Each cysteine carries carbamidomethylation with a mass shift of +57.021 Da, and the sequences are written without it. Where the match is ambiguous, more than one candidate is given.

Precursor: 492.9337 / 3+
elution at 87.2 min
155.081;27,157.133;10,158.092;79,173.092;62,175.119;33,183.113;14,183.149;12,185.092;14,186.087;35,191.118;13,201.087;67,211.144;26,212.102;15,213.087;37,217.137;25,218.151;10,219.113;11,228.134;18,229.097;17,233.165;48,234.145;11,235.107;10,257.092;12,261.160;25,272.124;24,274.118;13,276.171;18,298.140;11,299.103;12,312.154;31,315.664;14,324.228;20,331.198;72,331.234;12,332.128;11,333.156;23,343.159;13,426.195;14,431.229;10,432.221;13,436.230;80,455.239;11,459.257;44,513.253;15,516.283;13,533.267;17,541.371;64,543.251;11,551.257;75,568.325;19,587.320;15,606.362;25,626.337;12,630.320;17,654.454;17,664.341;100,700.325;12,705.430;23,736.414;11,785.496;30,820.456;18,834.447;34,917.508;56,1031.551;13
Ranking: {"NAFLNPDVFKPSK": 0.99}
Precursor error: +1.4 ppm | Explained intensity: 29% | Backbone bonds with an ion: 9 of 12 | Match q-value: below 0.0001 | Protein match: site-specific DNA-methyltransferase (adenine-specific) (SPO1926, Q5LS45) | Location: 142-154
Annotation:
a2 158.092
y3 331.198
y8 917.508
y8^2+ 459.257
b2 186.087
int. PDV 312.154
y5 606.362
y6 705.430
b3 333.156
y7 820.456
int. PDVFK 587.320
int. NPDV 426.195
y9^2+ 516.283
y9 1031.551
y2 234.145
b5-17 543.251
Probably mixed in: AAEAATQGILDFNR, charge 3, m/z 492.92; its peaks: y1 175.119, b3 272.124, b4 343.159, y3 436.230, y4 551.257, y5 664.341, b8 700.325, y7 834.447

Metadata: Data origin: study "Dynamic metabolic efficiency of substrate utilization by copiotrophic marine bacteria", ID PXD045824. Organisms in this study: Alteromonas macleodii and Ruegeria pomeroyi DSS-3. Experimental condition: strain: DSS-3; material: cells; medium: glucose + acetate. The protease here was trypsin. MS/MS acquired on Orbitrap Fusion.